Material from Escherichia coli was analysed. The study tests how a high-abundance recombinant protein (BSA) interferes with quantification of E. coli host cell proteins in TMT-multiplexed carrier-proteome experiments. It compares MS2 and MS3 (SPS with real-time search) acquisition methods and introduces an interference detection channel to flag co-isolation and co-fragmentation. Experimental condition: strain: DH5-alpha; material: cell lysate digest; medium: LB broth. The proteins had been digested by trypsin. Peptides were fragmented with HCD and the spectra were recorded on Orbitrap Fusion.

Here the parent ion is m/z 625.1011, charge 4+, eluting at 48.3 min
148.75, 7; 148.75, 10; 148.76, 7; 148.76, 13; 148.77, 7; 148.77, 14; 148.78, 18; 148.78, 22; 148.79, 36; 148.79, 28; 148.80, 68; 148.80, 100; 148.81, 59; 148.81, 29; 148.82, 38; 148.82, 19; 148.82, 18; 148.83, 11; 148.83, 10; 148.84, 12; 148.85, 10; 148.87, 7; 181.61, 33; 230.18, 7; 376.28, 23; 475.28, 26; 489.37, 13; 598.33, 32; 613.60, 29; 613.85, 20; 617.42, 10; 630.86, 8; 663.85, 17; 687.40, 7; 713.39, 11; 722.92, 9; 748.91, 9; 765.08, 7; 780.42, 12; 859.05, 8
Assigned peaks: 598.33 = b8^2+, 376.28 = y1, 663.85 = b9^2+, 489.37 = y2, 713.39 = b10^2+, 617.42 = y3, 748.91 = b11^2+
Call: K(tmt)IETHLEDMVAQANAQLK(tmt)
Est. probability: 0.55
Other contenders: (tmt)-KIETHLEDMVAQANAQLK(tmt) (prob. 0.35)
Observed mass: 2496.375 Da